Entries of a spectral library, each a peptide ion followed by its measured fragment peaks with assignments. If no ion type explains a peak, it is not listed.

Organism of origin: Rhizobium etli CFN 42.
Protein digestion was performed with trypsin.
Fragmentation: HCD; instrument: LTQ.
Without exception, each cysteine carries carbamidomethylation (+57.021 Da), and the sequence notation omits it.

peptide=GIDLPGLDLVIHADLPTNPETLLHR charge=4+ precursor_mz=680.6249
#1 286.14	100% "b3"
#2 865.49	71% "y7"
#3 143.12	57% "a2"
#4 1177.63	38% "y10"
#5 171.11	26% "b2"
#6 433.25	26% "y7^2"
#7 639.40	20% "y5"
#8 589.32	20% "y10^2"
#9 774.43	18% "y21^3"
#10 201.12	18% "internal ID-CO"
#11 110.07	15% "immonium H"
#12 383.19	15% "internal DLPG"
#13 371.23	15% "a4"
#14 979.53	14% "y8"
#15 1080.58	12% "y9"
#16 807.42	10% "y14^2"
#17 768.43	10% "y6"
#18 175.12	9% "y1"
#19 399.22	8% "b4"
#20 155.08	8% "internal PG"
#21 595.35	8% "internal PGLDLV"
#22 1112.61	8% "y20^2"
#23 313.15	8% "internal PTN"
#24 496.28	8% "b5"
#25 425.26	7% "y3"
#26 268.17	7% "internal LPG"
#27 1161.14	7% "y21^2"
#28 1290.72	6% "y11"
#29 229.12	6% "internal ID"
#30 312.18	6% "y2"
#31 538.35	6% "y4"
#32 1027.56	6% "y18^2"
#33 863.97	6% "y15^2"
#34 1160.61	6% "y10-NH3"
#35 490.27	5% "y8^2"
#36 1476.79	5% "y13"
Estimated probability: 99%

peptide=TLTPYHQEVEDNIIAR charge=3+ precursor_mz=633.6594
#1 187.14	100% "a2"
#2 842.92	43% "y14^2"
#3 215.14	35% "b2"
#4 792.40	32% "y13^2"
#5 662.34	25% "y11^2"
#6 1186.61	22% "y10"
#7 830.44	21% "y7"
#8 175.12	19% "y1"
#9 359.24	18% "y3"
#10 1058.55	18% "y9"
#11 929.51	15% "y8"
#12 246.16	14% "y2"
#13 701.39	13% "y6"
#14 586.37	13% "y5"
#15 316.19	8% "b3"
#16 743.87	8% "y12^2"
#17 834.41	8% "y14-NH3^2"
#18 110.07	8% "immonium H"
#19 1323.67	7% "y11"
#20 1169.58	6% "y10-NH3"
#21 197.13	6% "b2-H2O"
#22 783.89	6% "y13-NH3^2"
#23 136.08	6% "immonium Y"
#24 833.91	5% "y14-H2O^2"
#25 476.73	5% "b8-H2O^2"
#26 398.18	5% "internal PYH"
#27 472.32	5% "y4"
Estimated probability: 99%